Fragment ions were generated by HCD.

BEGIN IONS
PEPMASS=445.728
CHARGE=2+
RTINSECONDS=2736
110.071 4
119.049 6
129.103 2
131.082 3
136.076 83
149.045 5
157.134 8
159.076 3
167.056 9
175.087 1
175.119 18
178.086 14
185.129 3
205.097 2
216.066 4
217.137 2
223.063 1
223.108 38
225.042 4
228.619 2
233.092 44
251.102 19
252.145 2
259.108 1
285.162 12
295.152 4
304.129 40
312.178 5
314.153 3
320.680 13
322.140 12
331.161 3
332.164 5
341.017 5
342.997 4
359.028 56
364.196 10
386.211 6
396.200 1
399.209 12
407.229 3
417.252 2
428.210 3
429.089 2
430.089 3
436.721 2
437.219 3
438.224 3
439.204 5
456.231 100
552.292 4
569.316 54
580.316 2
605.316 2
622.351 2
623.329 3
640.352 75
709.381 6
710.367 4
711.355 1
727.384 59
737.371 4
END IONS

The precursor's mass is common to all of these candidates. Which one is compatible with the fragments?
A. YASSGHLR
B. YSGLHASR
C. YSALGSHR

C = YSALGSHR.

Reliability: very high
Assigned peaks:
  110.071 H immonium
  131.082 int SA-CO
  136.076 Y immonium
  157.134 int AL-CO
  159.076 int SA
  175.119 y1
  185.129 int AL
  223.108 a2
  228.619 y4²⁺
  233.092 b2-H2O
  251.102 b2
  285.162 y5²⁺
  295.152 y2-NH3
  304.129 b3-H2O
  312.178 y2
  320.680 y6²⁺
  322.140 b3
  364.196 y7²⁺
  399.209 y3
  436.721 precursor-H2O²⁺
  437.219 precursor-NH3²⁺
  438.224 y4-H2O
  439.204 y4-NH3
  456.231 y4
  552.292 y5-NH3
  569.316 y5
  623.329 y6-NH3
  640.352 y6
  709.381 y7-H2O
  727.384 y7